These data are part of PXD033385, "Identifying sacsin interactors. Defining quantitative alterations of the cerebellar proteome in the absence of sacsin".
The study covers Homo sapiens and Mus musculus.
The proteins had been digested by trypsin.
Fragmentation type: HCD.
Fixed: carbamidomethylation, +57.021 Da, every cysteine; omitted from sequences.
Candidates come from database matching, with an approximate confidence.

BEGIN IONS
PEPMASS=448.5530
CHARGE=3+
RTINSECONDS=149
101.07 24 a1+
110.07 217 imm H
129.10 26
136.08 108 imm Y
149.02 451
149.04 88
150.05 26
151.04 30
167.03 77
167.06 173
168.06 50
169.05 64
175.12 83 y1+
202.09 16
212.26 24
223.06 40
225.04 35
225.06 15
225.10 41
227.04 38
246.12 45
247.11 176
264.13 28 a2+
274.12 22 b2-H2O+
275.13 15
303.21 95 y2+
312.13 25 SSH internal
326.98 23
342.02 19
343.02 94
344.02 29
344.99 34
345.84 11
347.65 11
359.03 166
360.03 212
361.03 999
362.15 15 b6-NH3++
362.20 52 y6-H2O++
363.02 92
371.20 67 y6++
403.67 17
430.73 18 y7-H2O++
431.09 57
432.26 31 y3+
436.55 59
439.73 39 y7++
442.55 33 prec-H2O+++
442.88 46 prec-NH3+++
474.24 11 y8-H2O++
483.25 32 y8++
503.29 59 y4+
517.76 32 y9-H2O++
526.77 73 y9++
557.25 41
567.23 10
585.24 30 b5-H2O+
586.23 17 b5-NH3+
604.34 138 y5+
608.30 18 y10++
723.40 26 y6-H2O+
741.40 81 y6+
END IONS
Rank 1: QYSSHHTAEKR
Certainty: confident
Alternative assignments: none in contention
Bond coverage: 10 of 10 | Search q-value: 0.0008 | Order not fixed by the main ion series: none